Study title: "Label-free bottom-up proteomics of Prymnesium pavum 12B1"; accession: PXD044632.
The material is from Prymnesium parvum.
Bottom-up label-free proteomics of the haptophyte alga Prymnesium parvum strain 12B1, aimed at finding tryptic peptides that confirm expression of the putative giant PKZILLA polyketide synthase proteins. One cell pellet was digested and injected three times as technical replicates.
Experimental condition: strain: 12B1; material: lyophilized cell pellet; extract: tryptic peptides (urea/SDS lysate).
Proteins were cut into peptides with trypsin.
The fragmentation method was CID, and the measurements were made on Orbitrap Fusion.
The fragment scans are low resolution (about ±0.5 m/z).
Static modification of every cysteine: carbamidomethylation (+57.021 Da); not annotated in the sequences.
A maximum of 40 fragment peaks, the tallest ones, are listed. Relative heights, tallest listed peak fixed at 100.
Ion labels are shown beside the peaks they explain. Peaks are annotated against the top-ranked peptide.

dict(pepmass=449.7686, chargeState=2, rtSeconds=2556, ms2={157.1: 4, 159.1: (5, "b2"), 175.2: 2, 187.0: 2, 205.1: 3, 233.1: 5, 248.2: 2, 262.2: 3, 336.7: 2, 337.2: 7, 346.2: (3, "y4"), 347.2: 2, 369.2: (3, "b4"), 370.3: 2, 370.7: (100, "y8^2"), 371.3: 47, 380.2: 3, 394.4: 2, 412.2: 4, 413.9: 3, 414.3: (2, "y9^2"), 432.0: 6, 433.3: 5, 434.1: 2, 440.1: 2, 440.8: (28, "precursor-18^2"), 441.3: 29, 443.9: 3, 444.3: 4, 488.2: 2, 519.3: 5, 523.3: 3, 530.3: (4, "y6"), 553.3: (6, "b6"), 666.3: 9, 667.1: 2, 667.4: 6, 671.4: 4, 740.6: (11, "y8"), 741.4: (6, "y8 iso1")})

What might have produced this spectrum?
ASPIALGAAK
Estimated confidence: 99%
Alternative assignments: none found

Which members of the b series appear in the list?
b2, b4 and b6.